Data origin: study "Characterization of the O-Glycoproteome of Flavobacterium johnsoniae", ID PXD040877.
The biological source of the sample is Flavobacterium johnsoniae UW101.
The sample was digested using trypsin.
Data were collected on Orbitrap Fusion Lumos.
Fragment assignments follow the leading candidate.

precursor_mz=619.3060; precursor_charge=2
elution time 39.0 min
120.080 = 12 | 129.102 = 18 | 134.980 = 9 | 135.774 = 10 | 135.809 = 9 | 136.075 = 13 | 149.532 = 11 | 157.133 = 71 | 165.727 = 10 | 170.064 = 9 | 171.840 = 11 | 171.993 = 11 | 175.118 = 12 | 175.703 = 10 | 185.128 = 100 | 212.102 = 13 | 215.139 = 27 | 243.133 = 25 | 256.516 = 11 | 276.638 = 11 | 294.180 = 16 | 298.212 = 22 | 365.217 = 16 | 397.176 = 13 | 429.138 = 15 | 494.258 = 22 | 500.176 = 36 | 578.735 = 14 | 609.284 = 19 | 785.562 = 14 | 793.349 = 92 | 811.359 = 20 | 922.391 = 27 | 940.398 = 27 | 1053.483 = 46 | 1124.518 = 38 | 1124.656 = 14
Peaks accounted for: 294.180 = y2, 365.217 = y3, 494.258 = y4, 609.284 = y5, 811.359 = y6, 940.398 = y7, 1053.483 = y8, 1124.518 = y9, 185.128 = b2, 298.212 = b3, 129.102 = y1-18, 793.349 = y6-18, 397.176 = y6-18^2, 922.391 = y7-18, 157.133 = a2, 215.139 = LE-28 internal, 243.133 = LE internal, 120.080 = imm(F)
Peptide: IALEW(ox)DEAFK
Reliability: 0.90
Precursor mass error: -4.2 ppm
Explained intensity: 72%
Backbone bonds with an ion: 8 of 9
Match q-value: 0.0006
From protein: asparagine synthase (glutamine-hydrolyzing) (Fjoh_2251, A5FHN9)
Position in protein: 528-537